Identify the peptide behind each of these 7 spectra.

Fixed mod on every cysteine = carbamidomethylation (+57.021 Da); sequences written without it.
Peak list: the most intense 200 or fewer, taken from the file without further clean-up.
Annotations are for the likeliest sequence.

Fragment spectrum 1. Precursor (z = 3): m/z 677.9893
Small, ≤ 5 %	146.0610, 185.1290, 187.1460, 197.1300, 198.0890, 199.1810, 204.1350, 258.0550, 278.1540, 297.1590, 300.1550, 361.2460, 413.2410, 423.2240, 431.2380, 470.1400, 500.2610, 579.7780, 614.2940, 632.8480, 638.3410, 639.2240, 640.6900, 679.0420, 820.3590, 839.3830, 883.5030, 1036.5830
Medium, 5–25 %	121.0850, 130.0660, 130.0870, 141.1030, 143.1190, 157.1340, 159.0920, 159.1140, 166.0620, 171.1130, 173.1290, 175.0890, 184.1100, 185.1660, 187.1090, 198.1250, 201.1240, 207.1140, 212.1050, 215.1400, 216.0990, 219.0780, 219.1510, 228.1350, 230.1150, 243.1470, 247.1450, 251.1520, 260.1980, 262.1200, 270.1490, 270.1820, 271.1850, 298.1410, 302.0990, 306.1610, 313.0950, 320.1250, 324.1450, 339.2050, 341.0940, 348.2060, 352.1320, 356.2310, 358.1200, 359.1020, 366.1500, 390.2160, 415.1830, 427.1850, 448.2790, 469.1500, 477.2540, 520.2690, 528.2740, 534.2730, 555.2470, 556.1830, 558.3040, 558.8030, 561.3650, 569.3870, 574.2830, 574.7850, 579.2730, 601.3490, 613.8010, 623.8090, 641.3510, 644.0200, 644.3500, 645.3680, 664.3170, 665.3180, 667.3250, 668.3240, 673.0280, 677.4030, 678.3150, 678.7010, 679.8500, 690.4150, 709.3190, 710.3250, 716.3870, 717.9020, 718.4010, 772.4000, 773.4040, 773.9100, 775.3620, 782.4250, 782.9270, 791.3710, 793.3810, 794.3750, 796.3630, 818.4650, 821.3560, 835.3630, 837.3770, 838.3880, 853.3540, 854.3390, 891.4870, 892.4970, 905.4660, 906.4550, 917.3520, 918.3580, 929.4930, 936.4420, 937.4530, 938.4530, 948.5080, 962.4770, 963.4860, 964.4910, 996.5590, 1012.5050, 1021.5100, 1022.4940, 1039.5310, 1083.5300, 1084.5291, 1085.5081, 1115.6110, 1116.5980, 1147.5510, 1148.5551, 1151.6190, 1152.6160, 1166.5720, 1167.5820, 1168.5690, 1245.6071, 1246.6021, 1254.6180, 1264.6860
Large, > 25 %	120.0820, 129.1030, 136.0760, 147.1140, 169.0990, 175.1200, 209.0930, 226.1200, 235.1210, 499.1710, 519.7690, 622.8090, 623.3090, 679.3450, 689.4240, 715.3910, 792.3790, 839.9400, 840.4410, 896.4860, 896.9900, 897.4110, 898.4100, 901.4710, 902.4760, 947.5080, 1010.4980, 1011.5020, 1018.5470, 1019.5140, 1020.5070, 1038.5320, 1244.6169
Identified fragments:
147.1140,y1+
260.1980,y2+
361.2460,y3+
448.2790,y4+
561.3650,y5+
689.4240,y7+
818.4650,y8+
947.5080,y9+
1018.5470,y10+
1115.6110,y11+
558.3040,y11++
352.1320,b3+
499.1710,b4+
917.3520,b8+
129.1030,y1-H2O+
130.0870,y1-NH3+
929.4930,y9-H2O+
853.3540,b8-CH4SO+
120.0820,immonium F
136.0760,immonium Y
121.0850,immonium F isotope
558.8030,y11++ isotope
918.3580,b8+ isotope
948.5080,y9+ isotope
Shortlist:
- M[Oxidation]GFM[Oxidation]PYSAPAEEGAISTLK - confident, 99%

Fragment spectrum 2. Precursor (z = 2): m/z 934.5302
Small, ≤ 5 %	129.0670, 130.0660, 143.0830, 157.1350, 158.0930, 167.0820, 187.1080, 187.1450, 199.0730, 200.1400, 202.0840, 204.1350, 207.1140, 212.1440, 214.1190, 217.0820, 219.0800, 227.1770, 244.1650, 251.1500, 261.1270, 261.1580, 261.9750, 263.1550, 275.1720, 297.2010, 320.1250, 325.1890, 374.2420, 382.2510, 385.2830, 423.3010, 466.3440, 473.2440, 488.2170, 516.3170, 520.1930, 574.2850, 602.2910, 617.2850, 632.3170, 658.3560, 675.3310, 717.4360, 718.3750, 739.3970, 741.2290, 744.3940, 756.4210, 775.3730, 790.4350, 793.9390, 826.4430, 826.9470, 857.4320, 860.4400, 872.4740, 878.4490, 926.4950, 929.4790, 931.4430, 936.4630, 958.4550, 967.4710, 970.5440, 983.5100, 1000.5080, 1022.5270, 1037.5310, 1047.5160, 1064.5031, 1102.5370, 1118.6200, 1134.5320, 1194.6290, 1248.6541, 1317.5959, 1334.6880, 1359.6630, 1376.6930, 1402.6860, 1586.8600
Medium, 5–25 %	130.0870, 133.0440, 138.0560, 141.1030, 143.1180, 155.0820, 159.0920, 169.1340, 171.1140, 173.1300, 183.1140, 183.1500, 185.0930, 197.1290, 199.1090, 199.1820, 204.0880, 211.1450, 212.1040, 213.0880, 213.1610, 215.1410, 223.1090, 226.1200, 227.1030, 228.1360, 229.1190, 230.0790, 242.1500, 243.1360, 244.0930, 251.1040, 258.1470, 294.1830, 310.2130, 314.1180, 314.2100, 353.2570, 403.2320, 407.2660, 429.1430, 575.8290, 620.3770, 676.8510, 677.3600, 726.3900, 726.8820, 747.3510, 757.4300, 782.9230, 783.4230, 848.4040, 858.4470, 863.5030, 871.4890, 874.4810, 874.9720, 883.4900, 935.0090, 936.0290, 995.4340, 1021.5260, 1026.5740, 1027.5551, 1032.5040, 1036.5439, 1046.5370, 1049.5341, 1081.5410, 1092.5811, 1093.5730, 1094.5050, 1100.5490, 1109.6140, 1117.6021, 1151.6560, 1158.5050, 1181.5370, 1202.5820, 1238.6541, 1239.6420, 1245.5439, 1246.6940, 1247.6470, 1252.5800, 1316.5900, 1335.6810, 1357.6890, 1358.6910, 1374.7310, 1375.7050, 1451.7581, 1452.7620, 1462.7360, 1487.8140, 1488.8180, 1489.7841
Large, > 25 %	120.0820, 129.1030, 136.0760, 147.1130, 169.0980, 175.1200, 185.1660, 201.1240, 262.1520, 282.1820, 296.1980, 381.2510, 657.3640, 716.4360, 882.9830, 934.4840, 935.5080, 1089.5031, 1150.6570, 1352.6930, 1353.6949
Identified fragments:
147.1130,y1+
294.1830,y2+
407.2660,y3+
620.3770,y6+
757.4300,y7+
871.4890,y8+
970.5440,y9+
1117.6021,y10+
1374.7310,y12+
1487.8140,y13+
744.3940,y13++
1586.8600,y14+
793.9390,y14++
169.0980,b2+
282.1820,b3+
381.2510,b4+
129.1030,y1-H2O+
130.0870,y1-NH3+
1357.6890,y12-NH3+
141.1030,a2+
353.2570,a4+
120.0820,immonium F
382.2510,b4+ isotope
1358.6910,y12-NH3+ isotope
1488.8180,y13+ isotope
Shortlist:
- APIVLQEFVNHGGVIFK - confident, 99%

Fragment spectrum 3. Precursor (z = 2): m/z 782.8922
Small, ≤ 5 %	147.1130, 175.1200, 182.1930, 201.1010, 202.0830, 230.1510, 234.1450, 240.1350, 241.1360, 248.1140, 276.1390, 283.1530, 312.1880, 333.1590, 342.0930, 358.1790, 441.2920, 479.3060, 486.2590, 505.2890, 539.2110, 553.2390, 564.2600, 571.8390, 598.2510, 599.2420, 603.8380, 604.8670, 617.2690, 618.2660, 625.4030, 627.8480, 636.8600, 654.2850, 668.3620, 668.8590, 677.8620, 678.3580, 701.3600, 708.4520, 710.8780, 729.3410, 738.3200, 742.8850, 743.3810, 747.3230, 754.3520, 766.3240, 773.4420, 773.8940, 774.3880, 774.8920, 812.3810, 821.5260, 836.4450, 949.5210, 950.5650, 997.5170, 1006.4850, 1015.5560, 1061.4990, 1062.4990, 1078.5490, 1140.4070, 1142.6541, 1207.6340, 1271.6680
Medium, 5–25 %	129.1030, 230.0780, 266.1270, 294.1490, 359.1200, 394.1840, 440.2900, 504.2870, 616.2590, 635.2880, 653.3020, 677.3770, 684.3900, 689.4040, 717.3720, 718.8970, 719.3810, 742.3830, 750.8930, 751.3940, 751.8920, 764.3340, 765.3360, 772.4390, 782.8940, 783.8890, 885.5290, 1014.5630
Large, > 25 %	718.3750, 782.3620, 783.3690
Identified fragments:
147.1130,y1+
294.1490,y2+
504.2870,y4+
689.4040,y6+
836.4450,y7+
949.5210,y8+
603.8380,y10++
668.3620,y11++
230.0780,b2+
359.1200,b3+
616.2590,b5+
729.3410,b6+
1061.4990,b9+
129.1030,y1-H2O+
230.1510,y2-CH4SO+
276.1390,y2-H2O+
440.2900,y4-CH4SO+
625.4030,y6-CH4SO+
772.4390,y7-CH4SO+
885.5290,y8-CH4SO+
1014.5630,y9-CH4SO+
571.8390,y10-CH4SO++
342.0930,b3-NH3+
598.2510,b5-H2O+
599.2420,b5-NH3+
812.3810,b7-CH4SO+
1207.6340,b11-CH4SO+
202.0830,a2+
750.8930,precursor-CH4SO++
773.8940,precursor-H2O++
774.3880,precursor-NH3++
782.8940,precursor++
333.1590,internal-M[Oxidation]GK
358.1790,internal-PLM[Oxidation]
441.2920,y4-CH4SO+ isotope
505.2890,y4+ isotope
668.8590,y11++ isotope
751.3940,precursor-CH4SO++ isotope
751.8920,precursor-CH4SO++ 2nd isotope
773.4420,y7-CH4SO+ isotope
774.8920,precursor-NH3++ isotope
1062.4990,b9+ isotope
Shortlist:
- NDEKELM[Oxidation]GKPLM[Oxidation]K - confident, 99%

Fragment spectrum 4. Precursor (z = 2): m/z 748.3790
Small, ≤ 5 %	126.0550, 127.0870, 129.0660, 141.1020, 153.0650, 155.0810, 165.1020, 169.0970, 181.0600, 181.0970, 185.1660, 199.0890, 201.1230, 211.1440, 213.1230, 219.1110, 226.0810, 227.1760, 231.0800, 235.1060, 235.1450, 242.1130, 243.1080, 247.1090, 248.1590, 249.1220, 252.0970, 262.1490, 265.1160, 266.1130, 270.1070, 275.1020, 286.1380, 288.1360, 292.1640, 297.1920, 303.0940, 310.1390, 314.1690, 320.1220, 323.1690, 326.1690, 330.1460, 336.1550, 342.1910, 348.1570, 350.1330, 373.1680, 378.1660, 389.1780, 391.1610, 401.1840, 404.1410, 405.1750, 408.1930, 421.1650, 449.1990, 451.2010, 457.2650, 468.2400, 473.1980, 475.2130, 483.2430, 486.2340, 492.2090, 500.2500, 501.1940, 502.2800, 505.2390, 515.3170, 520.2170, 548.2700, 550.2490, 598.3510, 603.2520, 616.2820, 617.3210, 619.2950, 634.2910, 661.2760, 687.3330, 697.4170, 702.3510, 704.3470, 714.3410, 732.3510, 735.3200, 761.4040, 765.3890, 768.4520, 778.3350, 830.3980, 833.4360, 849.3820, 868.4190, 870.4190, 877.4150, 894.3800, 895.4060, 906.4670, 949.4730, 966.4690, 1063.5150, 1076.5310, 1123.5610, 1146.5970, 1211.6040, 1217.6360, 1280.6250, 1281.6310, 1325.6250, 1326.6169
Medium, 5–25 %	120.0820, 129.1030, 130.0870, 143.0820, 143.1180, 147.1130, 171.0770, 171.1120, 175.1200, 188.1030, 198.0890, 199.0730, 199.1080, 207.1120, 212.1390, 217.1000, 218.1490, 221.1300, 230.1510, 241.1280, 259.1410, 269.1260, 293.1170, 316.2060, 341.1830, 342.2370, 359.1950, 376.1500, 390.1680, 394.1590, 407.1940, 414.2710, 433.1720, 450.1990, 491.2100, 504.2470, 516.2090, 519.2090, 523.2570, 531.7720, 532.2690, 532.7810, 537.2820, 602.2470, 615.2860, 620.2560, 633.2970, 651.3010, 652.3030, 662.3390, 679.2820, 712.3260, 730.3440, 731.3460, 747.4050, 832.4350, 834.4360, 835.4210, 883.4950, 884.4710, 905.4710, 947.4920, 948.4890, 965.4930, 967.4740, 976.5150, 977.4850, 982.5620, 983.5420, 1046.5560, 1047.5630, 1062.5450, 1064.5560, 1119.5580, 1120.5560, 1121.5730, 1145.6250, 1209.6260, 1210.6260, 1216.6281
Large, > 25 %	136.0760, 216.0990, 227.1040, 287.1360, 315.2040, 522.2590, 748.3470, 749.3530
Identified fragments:
147.1130,y1+
218.1490,y2+
315.2040,y3+
414.2710,y4+
515.3170,y5+
947.4920,y9+
1046.5560,y10+
1209.6260,y11+
216.0990,b2+
287.1360,b3+
450.1990,b4+
735.3200,b7+
129.1030,y1-H2O+
130.0870,y1-NH3+
201.1230,y2-NH3+
297.1920,y3-H2O+
883.4950,y9-CH4SO+
982.5620,y10-CH4SO+
1145.6250,y11-CH4SO+
198.0890,b2-H2O+
199.0730,b2-NH3+
269.1260,b3-H2O+
270.1070,b3-NH3+
433.1720,b4-NH3+
188.1030,a2+
259.1410,a3+
286.1380,internal-VDA
330.1460,internal-VM[Oxidation]T-H2O
336.1550,internal-TAY
348.1570,internal-VM[Oxidation]T
378.1660,internal-YVD
136.0760,immonium Y
217.1000,b2+ isotope
316.2060,y3+ isotope
451.2010,b4+ isotope
948.4890,y9+ isotope
1047.5630,y10+ isotope
1210.6260,y11+ isotope
Shortlist:
- NTAYVDAVM[Oxidation]TVPAK - confident, 99%

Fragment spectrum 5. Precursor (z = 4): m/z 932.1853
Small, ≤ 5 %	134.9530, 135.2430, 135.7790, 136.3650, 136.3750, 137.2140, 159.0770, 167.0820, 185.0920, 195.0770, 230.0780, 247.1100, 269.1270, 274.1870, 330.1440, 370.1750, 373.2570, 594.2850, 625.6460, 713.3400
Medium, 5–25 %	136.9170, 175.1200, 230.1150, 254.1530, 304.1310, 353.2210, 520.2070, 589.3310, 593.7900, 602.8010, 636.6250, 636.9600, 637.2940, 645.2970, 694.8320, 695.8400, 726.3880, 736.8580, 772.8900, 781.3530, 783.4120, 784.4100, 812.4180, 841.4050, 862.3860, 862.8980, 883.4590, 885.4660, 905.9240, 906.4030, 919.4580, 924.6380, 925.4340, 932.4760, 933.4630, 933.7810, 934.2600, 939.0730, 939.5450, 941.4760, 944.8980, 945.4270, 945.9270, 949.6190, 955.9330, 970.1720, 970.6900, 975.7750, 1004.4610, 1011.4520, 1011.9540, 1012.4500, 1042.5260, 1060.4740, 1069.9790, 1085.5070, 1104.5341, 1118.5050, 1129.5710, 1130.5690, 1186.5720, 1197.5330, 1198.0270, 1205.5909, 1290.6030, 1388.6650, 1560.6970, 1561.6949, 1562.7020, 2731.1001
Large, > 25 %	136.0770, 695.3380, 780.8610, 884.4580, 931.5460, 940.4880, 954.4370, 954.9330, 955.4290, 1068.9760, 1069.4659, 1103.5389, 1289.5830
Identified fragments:
175.1200,y1+
274.1870,y2+
373.2570,y3+
589.3310,y5+
726.3880,y6+
783.4120,y7+
884.4580,y8+
1042.5260,y10+
1129.5710,y11+
1289.5830,y12+
645.2970,y12++
1388.6650,y13+
694.8320,y13++
1560.6970,y15+
780.8610,y15++
862.3860,y16++
905.9240,y17++
954.4370,y18++
636.6250,y18+++
1011.4520,y19++
1068.9760,y20++
1118.5050,y21++
1197.5330,y23++
254.1530,b3+
353.2210,b4+
812.4180,b8+
883.4590,b9+
940.4880,b10+
1103.5389,b11+
945.4270,y18-H2O++
1060.4740,y20-NH3++
1085.5070,b11-H2O+
1186.5720,b12-H2O+
159.0770,internal-GT
167.0820,internal-PS-H2O
185.0920,internal-PS
230.0780,internal-DN
230.1150,internal-TQ
520.2070,internal-PSYGD
136.0770,immonium Y
784.4100,y7+ isotope
885.4660,y8+ isotope
945.9270,y18-H2O++ isotope
954.9330,y18++ isotope
955.4290,y18++ 2nd isotope
955.9330,y18++ 3rd isotope
1011.9540,y19++ isotope
1012.4500,y19++ 2nd isotope
1104.5341,b11+ isotope
1130.5690,y11+ isotope
1198.0270,y23++ isotope
1561.6949,y15+ isotope
1562.7020,y15+ 2nd isotope
Shortlist:
- VPGVTQTEAGYTQGTVDNPSYGDVCSGTTGHSEVVR - confident, 98%

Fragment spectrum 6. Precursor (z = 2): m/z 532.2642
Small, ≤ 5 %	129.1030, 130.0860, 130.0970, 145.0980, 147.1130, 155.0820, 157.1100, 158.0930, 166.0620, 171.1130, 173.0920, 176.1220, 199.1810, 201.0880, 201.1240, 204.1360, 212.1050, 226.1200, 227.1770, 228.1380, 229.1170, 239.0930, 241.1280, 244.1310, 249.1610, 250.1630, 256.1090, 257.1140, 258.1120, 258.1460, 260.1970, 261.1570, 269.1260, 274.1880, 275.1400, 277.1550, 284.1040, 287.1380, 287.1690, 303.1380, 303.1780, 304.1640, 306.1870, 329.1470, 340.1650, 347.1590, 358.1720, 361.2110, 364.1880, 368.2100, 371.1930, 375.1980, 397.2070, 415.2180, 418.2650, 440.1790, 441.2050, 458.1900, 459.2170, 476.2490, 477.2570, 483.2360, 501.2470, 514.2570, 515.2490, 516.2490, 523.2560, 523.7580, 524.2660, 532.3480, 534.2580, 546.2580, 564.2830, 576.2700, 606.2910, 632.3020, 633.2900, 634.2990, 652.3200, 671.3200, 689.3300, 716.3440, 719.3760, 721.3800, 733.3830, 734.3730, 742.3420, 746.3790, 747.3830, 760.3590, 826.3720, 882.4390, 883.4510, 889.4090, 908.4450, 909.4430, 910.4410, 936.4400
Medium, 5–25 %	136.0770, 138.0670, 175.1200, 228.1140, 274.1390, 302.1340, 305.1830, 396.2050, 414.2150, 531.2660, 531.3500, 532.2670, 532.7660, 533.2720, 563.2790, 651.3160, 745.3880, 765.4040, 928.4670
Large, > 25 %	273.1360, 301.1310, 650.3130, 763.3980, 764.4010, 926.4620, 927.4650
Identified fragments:
175.1200,y1+
304.1640,y2+
375.1980,y3+
476.2490,y4+
563.2790,y5+
650.3130,y6+
763.3980,y7+
926.4620,y8+
301.1310,b2+
414.2150,b3+
501.2470,b4+
689.3300,b6+
760.3590,b7+
889.4090,b8+
157.1100,y1-H2O+
158.0930,y1-NH3+
287.1380,y2-NH3+
358.1720,y3-NH3+
459.2170,y4-NH3+
546.2580,y5-NH3+
632.3020,y6-H2O+
633.2900,y6-NH3+
745.3880,y7-H2O+
908.4450,y8-H2O+
396.2050,b3-H2O+
483.2360,b4-H2O+
671.3200,b6-H2O+
273.1360,a2+
523.2560,precursor-H2O++
532.2670,precursor++
145.0980,internal-TA-CO
155.0820,internal-TA-H2O
173.0920,internal-TA
201.0880,internal-AE
201.1240,internal-IS
249.1610,internal-YI-CO
277.1550,internal-YI
302.1340,internal-TAE
347.1590,internal-SSTA
364.1880,internal-YIS
136.0770,immonium Y
176.1220,y1+ isotope
250.1630,internal-YI-CO isotope
274.1390,a2+ isotope
275.1400,a2+ 2nd isotope
303.1380,internal-TAE isotope
397.2070,b3-H2O+ isotope
415.2180,b3+ isotope
477.2570,y4+ isotope
523.7580,precursor-H2O++ isotope
532.7660,precursor++ isotope
533.2720,precursor++ 2nd isotope
564.2830,y5+ isotope
634.2990,y6-NH3+ isotope
651.3160,y6+ isotope
652.3200,y6+ 2nd isotope
764.4010,y7+ isotope
765.4040,y7+ 2nd isotope
909.4430,y8-H2O+ isotope
910.4410,y8-H2O+ 2nd isotope
927.4650,y8+ isotope
928.4670,y8+ 2nd isotope
Shortlist:
- HYISSTAER - confident, 99%

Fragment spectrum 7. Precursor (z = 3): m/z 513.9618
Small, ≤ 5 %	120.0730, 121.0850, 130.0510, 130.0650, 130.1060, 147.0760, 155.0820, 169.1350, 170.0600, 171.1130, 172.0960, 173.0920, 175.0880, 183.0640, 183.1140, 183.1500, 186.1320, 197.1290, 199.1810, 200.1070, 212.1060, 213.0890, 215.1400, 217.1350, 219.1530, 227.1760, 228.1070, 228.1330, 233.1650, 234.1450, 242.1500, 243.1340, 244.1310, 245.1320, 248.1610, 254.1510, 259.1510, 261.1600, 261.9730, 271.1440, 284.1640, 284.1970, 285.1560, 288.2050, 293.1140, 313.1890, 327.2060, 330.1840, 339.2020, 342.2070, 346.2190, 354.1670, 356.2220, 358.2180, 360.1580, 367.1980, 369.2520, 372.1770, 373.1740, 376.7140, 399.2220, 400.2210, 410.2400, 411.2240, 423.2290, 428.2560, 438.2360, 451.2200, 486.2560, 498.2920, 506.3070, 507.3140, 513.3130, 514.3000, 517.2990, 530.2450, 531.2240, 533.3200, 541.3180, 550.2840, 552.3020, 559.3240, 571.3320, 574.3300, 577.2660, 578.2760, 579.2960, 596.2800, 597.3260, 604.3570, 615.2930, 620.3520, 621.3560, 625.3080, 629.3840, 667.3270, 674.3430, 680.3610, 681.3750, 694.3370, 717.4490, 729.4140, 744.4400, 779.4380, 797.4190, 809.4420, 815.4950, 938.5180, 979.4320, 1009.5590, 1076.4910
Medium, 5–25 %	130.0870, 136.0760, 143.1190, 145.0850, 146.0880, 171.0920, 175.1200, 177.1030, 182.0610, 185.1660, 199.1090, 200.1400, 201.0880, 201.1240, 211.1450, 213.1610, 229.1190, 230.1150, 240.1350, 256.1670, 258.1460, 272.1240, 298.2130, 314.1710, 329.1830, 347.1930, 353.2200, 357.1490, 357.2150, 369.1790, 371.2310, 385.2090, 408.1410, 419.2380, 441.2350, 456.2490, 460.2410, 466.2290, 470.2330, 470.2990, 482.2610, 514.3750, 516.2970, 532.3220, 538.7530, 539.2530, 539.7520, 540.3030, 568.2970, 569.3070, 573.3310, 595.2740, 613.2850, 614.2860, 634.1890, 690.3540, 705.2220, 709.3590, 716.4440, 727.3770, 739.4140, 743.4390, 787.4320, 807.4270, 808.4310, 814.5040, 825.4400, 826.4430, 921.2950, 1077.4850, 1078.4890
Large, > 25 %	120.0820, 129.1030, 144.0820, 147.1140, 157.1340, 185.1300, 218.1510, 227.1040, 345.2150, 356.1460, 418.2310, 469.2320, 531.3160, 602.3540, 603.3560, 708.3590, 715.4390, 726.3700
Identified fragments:
147.1140,y1+
218.1510,y2+
347.1930,y3+
418.2310,y4+
531.3160,y5+
602.3540,y6+
715.4390,y7+
814.5040,y8+
258.1460,b2+
613.2850,b5+
726.3700,b6+
825.4400,b7+
938.5180,b8+
1009.5590,b9+
129.1030,y1-H2O+
130.0870,y1-NH3+
200.1400,y2-H2O+
201.1240,y2-NH3+
329.1830,y3-H2O+
400.2210,y4-H2O+
240.1350,b2-H2O+
466.2290,b4-H2O+
595.2740,b5-H2O+
708.3590,b6-H2O+
807.4270,b7-H2O+
327.2060,a3+
157.1340,internal-LA-CO
173.0920,internal-AE-CO
185.1300,internal-LA
185.1660,internal-LV-CO
199.1090,internal-PE-CO
201.0880,internal-AE
213.1610,internal-LV
215.1400,internal-EL-CO
227.1040,internal-PE
243.1340,internal-EL
256.1670,internal-ALA
272.1240,internal-AEA
284.1970,internal-VLA
298.2130,internal-LAL
314.1710,internal-LAE
354.1670,internal-EEL-H2O
356.1460,internal-PEE
369.2520,internal-LALA
372.1770,internal-EEL
385.2090,internal-ALAE
469.2320,internal-PEEL
568.2970,internal-PEELV
186.1320,internal-LA isotope
219.1530,y2+ isotope
228.1070,internal-PE isotope
259.1510,b2+ isotope
330.1840,y3-H2O+ isotope
357.1490,internal-PEE isotope
419.2380,y4+ isotope
470.2330,internal-PEEL isotope
532.3220,y5+ isotope
596.2800,b5-H2O+ isotope
603.3560,y6+ isotope
604.3570,y6+ 2nd isotope
614.2860,b5+ isotope
615.2930,b5+ 2nd isotope
709.3590,b6-H2O+ isotope
716.4440,y7+ isotope
717.4490,y7+ 2nd isotope
727.3770,b6+ isotope
808.4310,b7-H2O+ isotope
826.4430,b7+ isotope
Shortlist:
- EKPEELVLALAEAK - confident, 99%

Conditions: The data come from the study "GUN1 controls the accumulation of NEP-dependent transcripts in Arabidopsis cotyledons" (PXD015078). Derived from Arabidopsis thaliana. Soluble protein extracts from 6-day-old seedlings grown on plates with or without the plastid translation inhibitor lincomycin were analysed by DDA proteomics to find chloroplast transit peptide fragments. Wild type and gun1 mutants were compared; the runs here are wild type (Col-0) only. Peptides were produced with trypsin as the protease. Instrument | Q Exactive.